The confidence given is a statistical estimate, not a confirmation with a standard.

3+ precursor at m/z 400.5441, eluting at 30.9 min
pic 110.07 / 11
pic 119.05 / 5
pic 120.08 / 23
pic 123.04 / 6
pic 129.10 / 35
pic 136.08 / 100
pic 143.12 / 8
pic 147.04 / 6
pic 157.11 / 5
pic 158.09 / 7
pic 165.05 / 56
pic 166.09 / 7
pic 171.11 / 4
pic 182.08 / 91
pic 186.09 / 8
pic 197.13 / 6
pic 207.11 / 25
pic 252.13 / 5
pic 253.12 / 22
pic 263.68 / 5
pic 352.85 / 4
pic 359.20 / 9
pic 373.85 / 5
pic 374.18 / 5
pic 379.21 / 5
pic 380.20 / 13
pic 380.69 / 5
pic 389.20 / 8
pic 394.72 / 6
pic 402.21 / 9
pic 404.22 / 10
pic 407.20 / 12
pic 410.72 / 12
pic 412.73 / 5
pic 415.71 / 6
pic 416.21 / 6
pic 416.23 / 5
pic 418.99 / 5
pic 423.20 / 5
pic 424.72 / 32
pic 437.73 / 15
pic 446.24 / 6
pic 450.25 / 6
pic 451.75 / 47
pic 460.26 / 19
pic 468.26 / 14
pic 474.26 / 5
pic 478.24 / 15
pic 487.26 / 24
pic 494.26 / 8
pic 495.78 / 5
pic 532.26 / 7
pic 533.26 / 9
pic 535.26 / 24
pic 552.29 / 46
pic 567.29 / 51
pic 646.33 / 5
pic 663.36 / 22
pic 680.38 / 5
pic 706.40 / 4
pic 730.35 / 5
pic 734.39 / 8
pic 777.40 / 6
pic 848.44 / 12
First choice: RSYAGKNAVAY (confidence 99%)
Mods: none; Formula: C53H82N16O16; Precursor mass error: +0.8 ppm; Backbone bonds with an ion: 8 of 10; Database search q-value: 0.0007; Source protein: Protein mono-ADP-ribosyltransferase PARP14 (PARP14, Q460N5); Observed mass: 1198.610 Da
Peaks accounted for:
pic 110.07 / 11 = ?
pic 119.05 / 5 = ?
pic 120.08 / 23 = ?
pic 123.04 / 6 = ?
pic 129.10 / 35 = ?
pic 136.08 / 100 = imm(Y)
pic 143.12 / 8 = int AV-CO
pic 147.04 / 6 = ?
pic 157.11 / 5 = ?
pic 158.09 / 7 = int NA-CO
pic 165.05 / 56 = ?
pic 166.09 / 7 = ?
pic 171.11 / 4 = int AV
pic 182.08 / 91 = y1
pic 186.09 / 8 = int NA
pic 197.13 / 6 = ?
pic 207.11 / 25 = ?
pic 252.13 / 5 = ?
pic 253.12 / 22 = y2
pic 263.68 / 5 = ?
pic 352.85 / 4 = ?
pic 359.20 / 9 = ?
pic 373.85 / 5 = ?
pic 374.18 / 5 = ?
pic 379.21 / 5 = a3
pic 380.20 / 13 = b7-H2O++
pic 380.69 / 5 = ?
pic 389.20 / 8 = b7++
pic 394.72 / 6 = ?
pic 402.21 / 9 = ?
pic 404.22 / 10 = ?
pic 407.20 / 12 = b3
pic 410.72 / 12 = ?
pic 412.73 / 5 = ?
pic 415.71 / 6 = b8-H2O++
pic 416.21 / 6 = b8-NH3++
pic 416.23 / 5 = ?
pic 418.99 / 5 = ?
pic 423.20 / 5 = ?
pic 424.72 / 32 = b8++
pic 437.73 / 15 = ?
pic 446.24 / 6 = ?
pic 450.25 / 6 = a4
pic 451.75 / 47 = ?
pic 460.26 / 19 = ?
pic 468.26 / 14 = ?
pic 474.26 / 5 = b9++
pic 478.24 / 15 = b4
pic 487.26 / 24 = ?
pic 494.26 / 8 = ?
pic 495.78 / 5 = ?
pic 532.26 / 7 = ?
pic 533.26 / 9 = ?
pic 535.26 / 24 = b5
pic 552.29 / 46 = ?
pic 567.29 / 51 = ?
pic 646.33 / 5 = b6-NH3
pic 663.36 / 22 = b6
pic 680.38 / 5 = ?
pic 706.40 / 4 = ?
pic 730.35 / 5 = ?
pic 734.39 / 8 = ?
pic 777.40 / 6 = b7
pic 848.44 / 12 = b8

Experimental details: The sample under study is from Homo sapiens. Sample conditions: extract: HLA-I bound peptides (immunoprecipitation). Which protease was used? None; the peptides were measured undigested. Precursors were fragmented using HCD; instrument: Orbitrap Fusion Lumos.